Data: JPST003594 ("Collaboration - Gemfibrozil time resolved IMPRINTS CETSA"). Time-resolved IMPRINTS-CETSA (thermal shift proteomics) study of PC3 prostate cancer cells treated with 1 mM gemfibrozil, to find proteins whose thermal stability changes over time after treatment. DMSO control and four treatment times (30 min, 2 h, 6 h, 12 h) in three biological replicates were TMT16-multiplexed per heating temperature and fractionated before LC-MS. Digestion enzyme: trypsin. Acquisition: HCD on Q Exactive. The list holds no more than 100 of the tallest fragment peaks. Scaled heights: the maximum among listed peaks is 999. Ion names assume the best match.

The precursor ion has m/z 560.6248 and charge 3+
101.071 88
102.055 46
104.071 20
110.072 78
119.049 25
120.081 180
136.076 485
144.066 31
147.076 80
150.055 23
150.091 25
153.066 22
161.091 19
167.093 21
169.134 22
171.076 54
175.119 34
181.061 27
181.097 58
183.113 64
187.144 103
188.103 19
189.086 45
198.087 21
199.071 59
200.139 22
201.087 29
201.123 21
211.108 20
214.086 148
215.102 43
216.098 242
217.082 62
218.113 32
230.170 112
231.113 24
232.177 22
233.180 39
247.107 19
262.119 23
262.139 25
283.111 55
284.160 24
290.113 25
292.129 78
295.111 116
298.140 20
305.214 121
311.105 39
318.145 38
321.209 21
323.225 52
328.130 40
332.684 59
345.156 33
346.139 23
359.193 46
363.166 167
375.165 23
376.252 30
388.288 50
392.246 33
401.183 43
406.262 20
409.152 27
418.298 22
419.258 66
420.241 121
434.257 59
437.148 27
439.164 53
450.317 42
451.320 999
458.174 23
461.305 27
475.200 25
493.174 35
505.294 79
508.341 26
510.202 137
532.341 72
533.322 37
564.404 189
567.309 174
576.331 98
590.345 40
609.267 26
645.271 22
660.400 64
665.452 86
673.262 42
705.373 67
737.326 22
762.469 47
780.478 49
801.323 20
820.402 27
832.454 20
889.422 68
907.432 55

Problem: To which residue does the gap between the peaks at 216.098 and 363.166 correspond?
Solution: The gap equals 147.068 and corresponds to phenylalanine (F), which has a residue mass of 147.068.

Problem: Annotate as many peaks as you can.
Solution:
| m/z | ion |
|---|---|
| 101.07 | imm(Q) |
| 120.08 | imm(F) |
| 136.08 | imm(Y) |
| 188.10 | a2 |
| 189.09 | internal DT-CO |
| 198.09 | b2-H2O |
| 199.07 | b2-NH3 |
| 215.10 | internal VD |
| 216.10 | b2 |
| 217.08 | internal DT |
| 262.12 | internal NF |
| 283.11 | internal M(+15.99)Y-CO |
| 292.13 | internal YQ |
| 295.11 | internal FM(+15.99) |
| 305.21 | tag ion |
| 311.11 | internal M(+15.99)Y |
| 345.16 | b3-H2O |
| 346.14 | b3-NH3 |
| 363.17 | b3 |
| 409.15 | internal NFM(+15.99) |
| 439.16 | internal M(+15.99)YQ |
| 451.32 | y1 |
| 458.17 | internal FM(+15.99)Y |
| 493.17 | b4-NH3 |
| 510.20 | b4 |
| 564.40 | y2 |
| 609.27 | b5-CH4SO |
| 645.27 | a5 |
| 665.45 | y3 |
| 673.26 | b5 |
| 737.33 | b6-CH4SO |
| 762.47 | y4-H2O |
| 780.48 | y4 |
| 801.32 | b6 |

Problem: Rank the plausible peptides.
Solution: {"TNFM(+15.99)YQVDTLK(+304.21)": "almost certain, 99%"}

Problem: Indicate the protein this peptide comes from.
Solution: Leucine-rich repeat flightless-interacting protein 1 (LRRFIP1, Q32MZ4), residues 186 to 196.

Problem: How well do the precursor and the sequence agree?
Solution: Theoretical m/z 560.6260; mass error -2.1 ppm.

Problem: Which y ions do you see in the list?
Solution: y1, y2, y3 and y4.

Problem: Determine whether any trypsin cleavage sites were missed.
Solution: No site was missed.